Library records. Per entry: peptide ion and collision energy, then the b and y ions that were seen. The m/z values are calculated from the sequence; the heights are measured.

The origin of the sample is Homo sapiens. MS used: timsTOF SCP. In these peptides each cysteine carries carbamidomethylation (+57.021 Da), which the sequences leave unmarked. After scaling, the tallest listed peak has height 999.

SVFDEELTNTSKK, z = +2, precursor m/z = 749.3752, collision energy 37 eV
275.208 | 673 y2
334.176 | 586 b3
362.240 | 919 y3
449.203 | 586 b4
463.287 | 619 y4
577.330 | 233 y5
578.246 | 453 b5
678.378 | 739 y6
707.288 | 999 b6
791.462 | 539 y7
920.505 | 500 y8
921.420 | 293 b8
1049.547 | 413 y9
1164.574 | 326 y10
1311.643 | 440 y11

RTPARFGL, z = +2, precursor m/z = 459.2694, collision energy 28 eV
336.192 | 663 y3
426.246 | 592 b4
563.330 | 999 y5
660.383 | 875 y6
761.430 | 902 y7

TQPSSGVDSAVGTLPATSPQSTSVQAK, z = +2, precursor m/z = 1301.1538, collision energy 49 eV
346.208 | 759 y3
414.198 | 811 b4
445.277 | 563 y4
532.309 | 706 y5
633.357 | 188 y6
720.389 | 255 y7
930.416 | 714 b10
945.500 | 706 y9
1029.485 | 593 b11
1032.532 | 300 y10
1187.554 | 563 b13
1300.638 | 135 b14
1301.670 | 999 y13
1468.728 | 586 b16

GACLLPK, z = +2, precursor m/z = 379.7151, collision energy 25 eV
244.166 | 834 y2
289.096 | 907 b3
357.250 | 880 y3
402.181 | 760 b4
470.334 | 935 y4
612.317 | 999 b6
630.364 | 806 y5